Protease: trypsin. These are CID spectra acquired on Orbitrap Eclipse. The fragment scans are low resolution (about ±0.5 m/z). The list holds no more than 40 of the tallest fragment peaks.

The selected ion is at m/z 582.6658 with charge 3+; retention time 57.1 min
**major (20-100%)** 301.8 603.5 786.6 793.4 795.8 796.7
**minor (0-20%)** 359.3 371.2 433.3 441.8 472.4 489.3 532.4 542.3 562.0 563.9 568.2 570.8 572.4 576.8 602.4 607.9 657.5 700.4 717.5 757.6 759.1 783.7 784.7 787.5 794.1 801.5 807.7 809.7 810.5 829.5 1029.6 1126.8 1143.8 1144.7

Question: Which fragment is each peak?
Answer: 489.3 (y4), 602.4 (y5 +L), 301.8 (y5^2), 717.5 (y6 +D), 359.3 (y6^2), 1143.8 (y10), 572.4 (y10^2), 607.9 (y11^2 +A), 657.5 (y12^2 +V), 433.3 (b1 +[+304.2071]-Q), 532.4 (b2 +V), 603.5 (b3 +A), 801.5 (b5 +PT), 1029.6 (b7 +VE), 1144.7 (b8 +D), 786.6 (b12^2), 371.2 (y3-NH3), 472.4 (y4-NH3), 829.5 (y7-NH3), 576.8 (p-H2O^3)

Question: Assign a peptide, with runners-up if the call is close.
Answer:
#1 [+304.2071]-QVAPTVEDLTGRR - firm, 99%

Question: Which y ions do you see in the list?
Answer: y4, y5, y6, y10, y11 and y12.

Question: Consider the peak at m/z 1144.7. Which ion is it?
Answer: m/z 1144.7 is b8: the first 8 residues (QVAPTVED), charge 1+.

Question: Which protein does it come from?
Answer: VWFA domain-containing protein (DEJ46_26160, A0A5P2AV55), residues 261 to 273.